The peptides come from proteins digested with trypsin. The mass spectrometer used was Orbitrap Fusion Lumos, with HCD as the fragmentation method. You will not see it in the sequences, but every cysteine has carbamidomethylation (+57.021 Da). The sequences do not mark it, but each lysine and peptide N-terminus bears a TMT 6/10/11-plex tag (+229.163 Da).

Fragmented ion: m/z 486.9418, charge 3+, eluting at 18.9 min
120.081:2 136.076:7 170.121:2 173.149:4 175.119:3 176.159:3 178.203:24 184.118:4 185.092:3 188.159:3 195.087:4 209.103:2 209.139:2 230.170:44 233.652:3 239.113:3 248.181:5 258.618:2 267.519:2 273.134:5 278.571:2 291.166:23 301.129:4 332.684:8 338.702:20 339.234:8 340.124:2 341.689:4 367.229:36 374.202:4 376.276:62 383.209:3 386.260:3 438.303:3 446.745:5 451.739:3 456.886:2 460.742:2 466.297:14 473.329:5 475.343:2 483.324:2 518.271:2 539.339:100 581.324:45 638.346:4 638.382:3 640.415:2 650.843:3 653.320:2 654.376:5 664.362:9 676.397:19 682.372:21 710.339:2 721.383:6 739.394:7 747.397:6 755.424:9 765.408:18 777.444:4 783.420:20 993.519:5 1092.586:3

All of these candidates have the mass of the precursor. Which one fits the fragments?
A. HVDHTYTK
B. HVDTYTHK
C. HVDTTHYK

C, which is HVDTTHYK.

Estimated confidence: secure
Annotated peaks: {"136.076": "imm(Y)", "184.118": "b1++", "230.170": "whole tag", "233.652": "b2++", "239.113": "internal-TH", "273.134": "internal-HY-CO", "291.166": "b3++", "301.129": "internal-HY", "332.684": "b4-H2O++", "338.702": "y3++", "339.234": "a1", "341.689": "b4++", "367.229": "b1", "376.276": "y1", "383.209": "b5-H2O++", "438.303": "a2", "451.739": "b6-H2O++", "460.742": "b6++", "466.297": "b2", "539.339": "y2", "581.324": "b3", "654.376": "a4", "664.362": "b4-H2O", "676.397": "y3", "682.372": "b4", "755.424": "a5", "765.408": "b5-H2O", "777.444": "y4", "783.420": "b5", "993.519": "y6", "1092.586": "y7"}